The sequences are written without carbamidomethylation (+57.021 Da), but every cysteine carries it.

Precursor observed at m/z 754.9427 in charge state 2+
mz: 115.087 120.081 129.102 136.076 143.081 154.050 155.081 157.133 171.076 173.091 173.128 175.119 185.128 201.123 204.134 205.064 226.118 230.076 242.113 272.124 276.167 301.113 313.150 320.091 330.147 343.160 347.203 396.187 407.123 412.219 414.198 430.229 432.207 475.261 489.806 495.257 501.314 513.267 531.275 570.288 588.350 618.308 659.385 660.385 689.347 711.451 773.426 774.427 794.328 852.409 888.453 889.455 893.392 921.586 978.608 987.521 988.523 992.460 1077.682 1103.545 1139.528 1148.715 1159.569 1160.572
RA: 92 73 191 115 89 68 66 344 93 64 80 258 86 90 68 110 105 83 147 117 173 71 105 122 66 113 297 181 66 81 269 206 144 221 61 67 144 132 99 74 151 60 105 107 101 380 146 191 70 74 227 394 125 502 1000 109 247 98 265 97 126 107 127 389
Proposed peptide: TSATAVGPIPLPTKR (confidence 0.99)
Molecular formula: C67H117N19O20; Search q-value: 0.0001; Neutral mass: 1507.871 Da; Order not shown by the fragments: T1-T4, P8-I9, P10-L11, P12-K14
Annotated peaks:
m/z 978.608: y9
m/z 921.586: y8
m/z 711.451: y6
m/z 414.198: b5-H2O
m/z 1077.682: y10
m/z 175.119: y1
m/z 242.113: b3-H2O
m/z 432.207: b5
m/z 501.314: y4
m/z 513.267: b6-H2O
m/z 343.160: b4-H2O
m/z 1148.715: y11
m/z 531.275: b6
m/z 171.076: b2-H2O
m/z 570.288: b7-H2O
m/z 489.806: y9++

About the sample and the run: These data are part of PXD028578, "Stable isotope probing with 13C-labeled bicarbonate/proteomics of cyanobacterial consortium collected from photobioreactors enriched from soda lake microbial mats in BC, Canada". Conditions of this sample: organism: cyanobacterial consortium (Candidatus Phormidium alkaliphilum with heterotrophic bacteria); material: cell pellet; treatment: 13C-bicarbonate (2% 13C); setting: stirred photobioreactor, 16:8 h light:dark. Protease for the digest: trypsin. These are HCD spectra acquired on Q Exactive.